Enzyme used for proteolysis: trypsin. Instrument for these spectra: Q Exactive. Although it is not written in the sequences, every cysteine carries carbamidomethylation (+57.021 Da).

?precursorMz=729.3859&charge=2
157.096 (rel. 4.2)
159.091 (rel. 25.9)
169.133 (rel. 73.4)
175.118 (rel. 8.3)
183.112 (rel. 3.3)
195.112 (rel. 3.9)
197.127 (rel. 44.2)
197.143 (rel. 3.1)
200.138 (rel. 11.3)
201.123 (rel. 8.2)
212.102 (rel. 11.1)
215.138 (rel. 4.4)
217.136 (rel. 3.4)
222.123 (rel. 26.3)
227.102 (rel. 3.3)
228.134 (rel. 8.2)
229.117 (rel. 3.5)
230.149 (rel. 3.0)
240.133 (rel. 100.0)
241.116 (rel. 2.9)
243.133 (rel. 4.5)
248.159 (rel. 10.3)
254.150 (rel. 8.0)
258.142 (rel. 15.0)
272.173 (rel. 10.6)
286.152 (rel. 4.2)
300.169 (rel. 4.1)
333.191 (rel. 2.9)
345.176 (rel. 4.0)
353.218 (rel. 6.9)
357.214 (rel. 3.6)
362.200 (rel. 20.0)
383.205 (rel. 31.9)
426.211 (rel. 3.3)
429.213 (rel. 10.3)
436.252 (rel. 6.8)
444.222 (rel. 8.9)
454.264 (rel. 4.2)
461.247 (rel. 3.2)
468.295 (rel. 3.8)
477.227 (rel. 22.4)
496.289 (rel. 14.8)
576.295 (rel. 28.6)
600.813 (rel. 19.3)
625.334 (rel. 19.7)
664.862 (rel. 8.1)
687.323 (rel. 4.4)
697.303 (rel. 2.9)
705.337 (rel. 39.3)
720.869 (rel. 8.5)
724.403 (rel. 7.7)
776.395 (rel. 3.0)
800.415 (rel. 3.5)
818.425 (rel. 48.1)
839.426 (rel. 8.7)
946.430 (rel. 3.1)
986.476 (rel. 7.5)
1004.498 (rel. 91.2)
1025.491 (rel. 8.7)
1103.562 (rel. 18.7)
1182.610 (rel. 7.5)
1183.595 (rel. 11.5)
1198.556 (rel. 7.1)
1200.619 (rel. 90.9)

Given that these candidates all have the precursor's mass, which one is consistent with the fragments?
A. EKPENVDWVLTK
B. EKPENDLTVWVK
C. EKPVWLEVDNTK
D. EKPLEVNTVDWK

It's C: EKPVWLEVDNTK.

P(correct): 0.99
Fragment annotation: 159.091 is imm W, 169.133 is PV-28 internal, 197.127 is PV internal, 201.123 is EV-28 internal, 215.138 is LE-28 internal, 229.117 is EV internal, 230.149 is a2, 240.133 is b2-18, 241.116 is b2-17, 243.133 is LE internal, 248.159 is y2, 258.142 is b2, 272.173 is WL-28 internal, 286.152 is VW internal, 300.169 is WL internal, 345.176 is y3-17, 362.200 is y3, 383.205 is PVW internal, 429.213 is WLE internal, 436.252 is b4-18, 454.264 is b4, 477.227 is y4, 496.289 is PVWL internal, 576.295 is y5, 600.813 is y10(2+), 625.334 is PVWLE internal, 664.862 is y11(2+), 687.323 is y6-18, 705.337 is y6, 720.869 is parent-17(2+), 724.403 is PVWLEV internal, 800.415 is y7-18, 818.425 is y7, 1004.498 is y8, 1103.562 is y9, 1182.610 is y10-18, 1183.595 is y10-17, 1200.619 is y10